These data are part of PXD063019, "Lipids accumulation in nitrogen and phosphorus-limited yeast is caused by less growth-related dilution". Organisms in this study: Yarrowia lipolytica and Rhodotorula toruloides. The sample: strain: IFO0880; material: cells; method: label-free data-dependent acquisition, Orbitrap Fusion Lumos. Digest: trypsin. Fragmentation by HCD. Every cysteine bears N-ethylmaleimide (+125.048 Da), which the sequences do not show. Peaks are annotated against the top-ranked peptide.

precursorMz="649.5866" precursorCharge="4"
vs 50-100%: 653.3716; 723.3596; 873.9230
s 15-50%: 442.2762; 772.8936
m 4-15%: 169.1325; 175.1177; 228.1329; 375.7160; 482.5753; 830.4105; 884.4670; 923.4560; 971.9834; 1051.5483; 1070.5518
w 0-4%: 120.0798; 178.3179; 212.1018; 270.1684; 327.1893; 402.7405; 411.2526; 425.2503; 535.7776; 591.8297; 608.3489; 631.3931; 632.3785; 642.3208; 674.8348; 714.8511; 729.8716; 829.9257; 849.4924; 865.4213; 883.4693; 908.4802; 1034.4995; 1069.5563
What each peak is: Imm-F at 120.0798 | y1 at 175.1177 | internal-PN at 212.1018 | b5^2 at 270.1684 | b6^2 at 327.1893 | b7^2 at 375.7160 | b8^2 at 425.2503 | b4 at 442.2762 | y12^3 at 482.5753 | b6 at 653.3716 | y11^2 at 674.8348 | y12-NH3^2 at 714.8511 | y12^2 at 723.3596 | y13^2 at 772.8936 | y14^2 at 830.4105 | b8 at 849.4924 | y15^2 at 873.9230 | y7 at 884.4670 | y16^2 at 923.4560 | y17^2 at 971.9834 | b10 at 1051.5483
Plausible peptides:
  RTALPNPVSDVPSTEFESTVHRR (firm)
Formula: C111H179N35O37
Mass error: -1.1 ppm
Share of listed intensity explained: 84%
Protein: U3 small nucleolar RNA-associated protein 4 (FGENESH: predicted gene_1.695, A0A0K3C5A3)
Residues: 486-508
Order not shown by the fragments: R1-L4, S13-F16, E17-R22